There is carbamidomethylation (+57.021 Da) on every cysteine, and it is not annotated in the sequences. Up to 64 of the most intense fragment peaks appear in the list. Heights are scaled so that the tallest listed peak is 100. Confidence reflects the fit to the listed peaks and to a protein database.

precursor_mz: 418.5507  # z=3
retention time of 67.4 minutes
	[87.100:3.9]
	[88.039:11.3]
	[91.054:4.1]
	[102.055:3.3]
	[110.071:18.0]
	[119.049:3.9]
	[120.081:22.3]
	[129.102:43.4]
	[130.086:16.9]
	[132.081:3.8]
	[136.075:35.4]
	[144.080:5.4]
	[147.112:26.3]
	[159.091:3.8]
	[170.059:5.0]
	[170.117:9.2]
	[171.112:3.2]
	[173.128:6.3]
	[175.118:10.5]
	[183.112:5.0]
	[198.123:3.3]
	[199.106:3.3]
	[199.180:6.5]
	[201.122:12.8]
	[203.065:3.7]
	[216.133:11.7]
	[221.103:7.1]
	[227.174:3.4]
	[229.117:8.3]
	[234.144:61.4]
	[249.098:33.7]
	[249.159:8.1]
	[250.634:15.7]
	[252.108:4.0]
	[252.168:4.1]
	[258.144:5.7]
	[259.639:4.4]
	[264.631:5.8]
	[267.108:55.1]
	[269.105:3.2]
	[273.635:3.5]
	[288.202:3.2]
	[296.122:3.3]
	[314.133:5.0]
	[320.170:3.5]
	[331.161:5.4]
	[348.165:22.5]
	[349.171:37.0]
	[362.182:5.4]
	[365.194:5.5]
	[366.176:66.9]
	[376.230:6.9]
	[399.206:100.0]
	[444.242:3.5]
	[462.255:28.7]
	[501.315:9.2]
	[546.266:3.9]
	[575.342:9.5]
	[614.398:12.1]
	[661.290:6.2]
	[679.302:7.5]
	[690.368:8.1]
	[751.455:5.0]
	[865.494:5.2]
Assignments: 88.039 D immonium, 102.055 a_1, 110.071 H immonium, 129.102 y_1-H2O, 130.086 y_1-NH3, 147.112 y_1, 171.112 PT-CO internal, 199.106 PT internal, 199.180 LL-CO internal, 201.122 DL-CO internal, 203.065 DS internal, 216.133 y_2-H2O, 227.174 LL internal, 229.117 DL internal, 234.144 y_2, 249.098 b_2-H2O, 267.108 b_2, 273.635 b_5-H2O++, 296.122 PTD-H2O internal, 314.133 PTD internal, 331.161 y_3-H2O, 348.165 b_3-H2O, 349.171 y_3, 366.176 b_3, 444.242 y_4-H2O, 462.255 y_4, 546.266 b_5-H2O, 575.342 y_5, 661.290 b_6-H2O, 679.302 b_6, 690.368 y_6
Best hit: EHVPTDLLDSK
Match probability: 99%
Modifications: none
Calculated mass: 1252.6299 Da
Error: +0.3 ppm

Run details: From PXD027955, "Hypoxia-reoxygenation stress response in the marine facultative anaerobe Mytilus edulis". Origin (species): Mytilus edulis. Sample details: material: digestive gland mitochondria; extract: phosphoprotein enrichment; treatment: hypoxia-reoxygenation (10 min anoxia, 15 min reoxygenation). Proteins were digested with trypsin. Tandem mass spectra were obtained on Q Exactive.